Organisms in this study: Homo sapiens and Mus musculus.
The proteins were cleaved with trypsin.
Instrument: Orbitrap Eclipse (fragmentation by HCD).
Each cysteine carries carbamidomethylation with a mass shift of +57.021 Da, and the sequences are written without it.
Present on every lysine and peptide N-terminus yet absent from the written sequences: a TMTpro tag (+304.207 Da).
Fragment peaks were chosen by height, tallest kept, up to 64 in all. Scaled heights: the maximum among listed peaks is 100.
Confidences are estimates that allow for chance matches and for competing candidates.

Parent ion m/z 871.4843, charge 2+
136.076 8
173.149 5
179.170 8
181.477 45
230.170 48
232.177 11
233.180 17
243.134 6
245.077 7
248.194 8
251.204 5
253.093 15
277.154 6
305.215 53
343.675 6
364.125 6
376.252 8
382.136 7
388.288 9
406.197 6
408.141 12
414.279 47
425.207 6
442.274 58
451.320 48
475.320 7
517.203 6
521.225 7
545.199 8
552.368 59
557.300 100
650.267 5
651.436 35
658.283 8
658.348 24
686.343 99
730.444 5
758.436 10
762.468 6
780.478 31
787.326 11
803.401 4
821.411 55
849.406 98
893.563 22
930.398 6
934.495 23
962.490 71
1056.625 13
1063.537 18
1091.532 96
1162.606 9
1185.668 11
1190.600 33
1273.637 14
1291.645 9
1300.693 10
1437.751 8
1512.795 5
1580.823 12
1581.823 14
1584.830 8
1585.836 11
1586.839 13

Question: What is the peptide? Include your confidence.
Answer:
1. HDEYLEVTK | 0.99

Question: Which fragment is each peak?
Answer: y1 = 451.320, y2 = 552.368, y3 = 651.436, y4 = 780.478, y5 = 893.563, y6 = 1056.625, y7 = 1185.668, y8 = 1300.693, b1 = 442.274, b2 = 557.300, b3 = 686.343, b4 = 849.406, b4++ = 425.207, b5 = 962.490, b6 = 1091.532, b7 = 1190.600, b8 = 1291.645, y4-H2O = 762.468, b8-H2O = 1273.637, a1 = 414.279, a3 = 658.348, a4 = 821.411, a5 = 934.495, a6 = 1063.537, a7 = 1162.606, internal LE = 243.134, internal DE = 245.077, internal YL = 277.154, internal EYL = 406.197, internal DEY = 408.141, internal DEYL = 521.225, imm Y = 136.076, intact tag = 305.215

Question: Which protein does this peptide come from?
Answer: Microtubule-associated protein 1A (MAP1A, P78559, Homo sapiens), residues 2214 to 2222 (shared; other genes: 1).